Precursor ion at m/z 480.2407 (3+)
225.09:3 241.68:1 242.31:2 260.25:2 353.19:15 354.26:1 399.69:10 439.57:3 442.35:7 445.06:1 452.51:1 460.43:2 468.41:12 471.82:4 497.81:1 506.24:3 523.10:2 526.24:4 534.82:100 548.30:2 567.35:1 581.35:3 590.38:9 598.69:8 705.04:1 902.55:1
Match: EIQGQHDEIELK (confidence 0.99)
PTMs: none
Monoisotopic mass: 1437.7100 Da
Explained intensity: 81%
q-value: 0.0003
Protein: Nucleosome assembly protein 1;1 (NAP1;1, Q5VND6)
Taxon: Oryza sativa
Measured neutral mass: 1437.700 Da
Matched peaks:
- 225.09: b2-H2O
- 260.25: y2
- 353.19: b3-H2O
- 354.26: b3-H2O isotope
- 399.69: y10+++
- 442.35: y7++
- 506.24: y8++
- 534.82: y9++
- 581.35: b10-H2O++
- 590.38: b10++
- 598.69: y10++

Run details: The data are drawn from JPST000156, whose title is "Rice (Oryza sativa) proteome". Biological source: Oryza sativa. Sample details: material: undifferentiated cultured cells; extract: tryptic digest; fraction: IEF fraction 1. Proteins were digested with trypsin. The mass spectrometer used for acquisition was LTQ Orbitrap. Expect fragment mass errors of up to 0.5 m/z.